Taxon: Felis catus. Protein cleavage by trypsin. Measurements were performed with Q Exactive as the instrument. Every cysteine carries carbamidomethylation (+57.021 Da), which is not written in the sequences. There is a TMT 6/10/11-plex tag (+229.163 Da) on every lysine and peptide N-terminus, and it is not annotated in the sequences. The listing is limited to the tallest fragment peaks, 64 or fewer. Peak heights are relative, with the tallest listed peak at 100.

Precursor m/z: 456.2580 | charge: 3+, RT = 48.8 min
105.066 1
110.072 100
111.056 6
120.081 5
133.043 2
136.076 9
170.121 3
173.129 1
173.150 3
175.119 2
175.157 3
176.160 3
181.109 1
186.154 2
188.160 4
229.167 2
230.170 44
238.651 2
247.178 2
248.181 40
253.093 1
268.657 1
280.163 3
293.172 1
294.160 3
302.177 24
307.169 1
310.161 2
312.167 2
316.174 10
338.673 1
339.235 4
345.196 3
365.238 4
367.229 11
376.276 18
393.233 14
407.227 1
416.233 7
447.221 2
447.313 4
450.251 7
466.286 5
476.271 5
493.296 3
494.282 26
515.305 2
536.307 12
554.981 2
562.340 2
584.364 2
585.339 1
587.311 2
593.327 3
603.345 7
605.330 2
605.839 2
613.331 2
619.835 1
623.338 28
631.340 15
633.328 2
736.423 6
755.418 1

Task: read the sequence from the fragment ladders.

With a charge of 3+, the precursor at m/z 456.2580 amounts to 1365.752 Da as a neutral molecule.

y series, read from the C-terminus, starting from water plus a proton (19.018):
y1 376.276: +357.258 = K(+229.16)
y2 536.307: +160.031 = C(+57.02)
y3 623.338: +87.031 = S
y4 736.423: +113.085 = L/I
From the last y ion to the intact peptide (MH+): 630.34 = a gap, left open

b series, N-terminal end first, starting from the mass of a proton (1.007):
b1 393.233: +392.226 = Y with the terminal +229.16
b2 494.282: +101.049 = T
b3 631.340: +137.058 = H

Peptide match YTHLSCK; calc. mass 1365.748 Da. The steps do not tell L from I, so the letters chosen there are not shown by the ladders.

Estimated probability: 0.99
Identified fragments: 110.072 immonium H, 230.170 tag ion, 623.338 y3+, 494.282 b2+, 376.276 y1+, 631.340 b3+, 393.233 b1+, 536.307 y2+, 316.174 b3++, 136.076 immonium Y, 416.233 b5++, 450.251 parent-H2O+++, 603.345 a3+, 736.423 y4+, 466.286 a2+, 476.271 b2-H2O+, 365.238 a1+, 133.043 immonium C(cam), 605.330 y3-H2O+, 613.331 b3-H2O+, 268.657 y2++, 407.227 b5-H2O++, 307.169 b3-H2O++